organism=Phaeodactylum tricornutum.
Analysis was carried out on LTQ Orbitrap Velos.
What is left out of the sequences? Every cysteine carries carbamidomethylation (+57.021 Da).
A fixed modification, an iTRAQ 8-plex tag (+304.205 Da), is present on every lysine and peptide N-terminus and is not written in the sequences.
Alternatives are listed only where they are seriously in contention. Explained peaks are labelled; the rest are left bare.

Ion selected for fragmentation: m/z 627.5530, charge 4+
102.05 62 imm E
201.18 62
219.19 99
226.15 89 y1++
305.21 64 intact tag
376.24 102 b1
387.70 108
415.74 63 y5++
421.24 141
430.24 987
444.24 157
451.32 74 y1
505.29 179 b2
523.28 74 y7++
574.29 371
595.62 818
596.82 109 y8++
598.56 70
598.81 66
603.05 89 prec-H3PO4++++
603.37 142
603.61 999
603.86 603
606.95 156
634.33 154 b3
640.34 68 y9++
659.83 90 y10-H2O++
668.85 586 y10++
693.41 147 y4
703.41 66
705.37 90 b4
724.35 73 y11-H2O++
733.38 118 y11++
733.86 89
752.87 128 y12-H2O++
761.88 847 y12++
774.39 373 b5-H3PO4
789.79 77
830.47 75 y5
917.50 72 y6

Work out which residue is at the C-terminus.
K, lysine.

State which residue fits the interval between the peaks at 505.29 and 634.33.
A gap of 129.04 fits glutamate (E), residue mass 129.04.

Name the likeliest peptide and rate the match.
AEEAS(ph)LGEGSFQSHGANK, probability 98%

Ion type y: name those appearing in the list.
y1, y4, y5, y6, y7, y8, y9, y10, y11 and y12.

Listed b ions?
b1, b2, b3 and b4.